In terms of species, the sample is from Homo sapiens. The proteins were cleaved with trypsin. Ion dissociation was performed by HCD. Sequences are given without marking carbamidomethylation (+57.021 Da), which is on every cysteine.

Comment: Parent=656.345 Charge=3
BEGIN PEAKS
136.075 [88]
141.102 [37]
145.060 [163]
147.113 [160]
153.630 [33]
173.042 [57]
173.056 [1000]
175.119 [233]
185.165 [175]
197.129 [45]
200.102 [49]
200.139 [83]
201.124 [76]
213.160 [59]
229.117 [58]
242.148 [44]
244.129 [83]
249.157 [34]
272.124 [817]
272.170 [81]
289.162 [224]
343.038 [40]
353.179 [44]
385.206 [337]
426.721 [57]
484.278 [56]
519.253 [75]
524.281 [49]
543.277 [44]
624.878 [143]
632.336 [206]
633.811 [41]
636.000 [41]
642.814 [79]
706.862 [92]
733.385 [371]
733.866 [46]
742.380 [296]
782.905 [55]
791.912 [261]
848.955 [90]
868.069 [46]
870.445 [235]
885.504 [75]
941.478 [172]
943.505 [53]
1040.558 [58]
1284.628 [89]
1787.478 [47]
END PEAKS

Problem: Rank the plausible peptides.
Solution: (carb)-EVIVAKDEVAHTLTENR (secure)

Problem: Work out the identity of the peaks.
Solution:
| m/z | ion |
|---|---|
| 173.056 | b1 |
| 272.124 | b2 |
| 733.385 | y6 |
| 385.206 | b3 |
| 742.380 | y13²⁺ |
| 791.912 | y14²⁺ |
| 870.445 | y7 |
| 175.119 | y1 |
| 289.162 | y2 |
| 632.336 | y5 |
| 185.165 | int. VI-CO |
| 941.478 | y8 |
| 145.060 | a1 |
| 706.862 | y12²⁺ |
| 1284.628 | y11 |
| 244.129 | a2 |
| 200.139 | int. AK |
| 642.814 | y11²⁺ |
| 201.124 | int. EV-CO |
| 519.253 | y4 |
| 213.160 | int. VI |
| 229.117 | int. EV |
| 1040.558 | y9 |
| 426.721 | y7-H2O²⁺ |
| 484.278 | b4 |
| 782.905 | y14-H2O²⁺ |
| 733.866 | y13-NH3²⁺ |
| 633.811 | y11-H2O²⁺ |

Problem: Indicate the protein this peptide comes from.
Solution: RAC-alpha serine/threonine-protein kinase (AKT1, P31749), residues 184 to 200.

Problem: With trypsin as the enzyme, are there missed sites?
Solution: The count is 1, after K6.

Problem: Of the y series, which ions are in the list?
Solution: y1, y2, y4, y5, y6, y7, y8, y9, y11, y12, y13 and y14.

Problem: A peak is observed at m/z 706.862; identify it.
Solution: For m/z 706.862, the assignment is y12²⁺: the last 12 residues (KDEVAHTLTENR), charge 2+.